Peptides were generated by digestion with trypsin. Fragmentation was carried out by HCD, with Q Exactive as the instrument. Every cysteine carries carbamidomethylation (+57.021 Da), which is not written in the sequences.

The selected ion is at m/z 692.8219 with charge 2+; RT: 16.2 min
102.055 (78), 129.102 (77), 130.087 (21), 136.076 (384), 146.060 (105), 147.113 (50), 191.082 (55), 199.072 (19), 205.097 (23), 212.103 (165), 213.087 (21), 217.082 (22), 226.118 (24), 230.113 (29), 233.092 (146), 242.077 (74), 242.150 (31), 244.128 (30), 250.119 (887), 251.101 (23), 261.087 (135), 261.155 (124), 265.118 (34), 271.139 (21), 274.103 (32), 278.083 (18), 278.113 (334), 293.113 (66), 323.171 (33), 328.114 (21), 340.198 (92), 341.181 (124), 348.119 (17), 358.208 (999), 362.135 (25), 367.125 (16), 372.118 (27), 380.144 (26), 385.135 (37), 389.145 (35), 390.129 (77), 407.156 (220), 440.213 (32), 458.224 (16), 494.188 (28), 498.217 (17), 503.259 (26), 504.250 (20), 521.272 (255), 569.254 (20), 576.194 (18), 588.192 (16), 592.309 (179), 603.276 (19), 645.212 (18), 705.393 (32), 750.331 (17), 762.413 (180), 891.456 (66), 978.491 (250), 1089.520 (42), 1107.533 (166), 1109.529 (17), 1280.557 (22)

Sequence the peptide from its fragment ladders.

The precursor m/z of 692.8219 at charge 2+ translates to a neutral mass of 1383.629 Da.

y ladder as read from the C-terminus, with water plus a proton (19.018) as the base:
y1 147.113: +128.095 = K
y2 261.155: +114.042 = N
y3 358.208: +97.053 = P
y4 521.272: +163.064 = Y
y5 592.309: +71.037 = A
y6 705.393: +113.084 = L/I
y7 762.413: +57.020 = G
y8 891.456: +129.043 = E
y9 978.491: +87.035 = S
y10 1107.533: +129.042 = E
From the last y ion up to MH+: 277.10 = a mass that would fit N + Y

b series, read from the N-terminus, starting from a proton (1.007):
b2 278.113: +277.106 = a mass that would fit N + Y
b3 407.156: +129.043 = E
b4 494.188: +87.032 = S

Combined: {277.106}ESEGLAYPNK. These steps give only the mass of each gap. Leu and Ile weigh the same, so both are written L.

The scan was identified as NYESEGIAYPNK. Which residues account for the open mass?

NY accounts for the 277.106 gap (calc. 277.106).
Its calculated mass is 1383.631 Da, and the precursor gives 1383.629.

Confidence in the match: 99%
Ions assigned: 147.11 (y1), 261.16 (y2), 358.21 (y3), 521.27 (y4), 592.31 (y5), 705.39 (y6), 762.41 (y7), 891.46 (y8), 978.49 (y9), 1107.53 (y10), 278.11 (b2), 407.16 (b3), 494.19 (b4), 129.10 (y1-H2O), 130.09 (y1-NH3), 244.13 (y2-NH3), 340.20 (y3-H2O), 341.18 (y3-NH3), 503.26 (y4-H2O), 504.25 (y4-NH3), 1089.52 (y10-H2O), 261.09 (b2-NH3), 389.15 (b3-H2O), 390.13 (b3-NH3), 250.12 (a2), 199.07 (int. ES-H2O), 212.10 (int. PN), 217.08 (int. ES), 242.15 (int. GIA), 265.12 (int. YE-CO), 274.10 (int. SEG), 293.11 (int. YE), 362.14 (int. YES-H2O), 380.14 (int. YES), 102.06 (imm E), 136.08 (imm Y)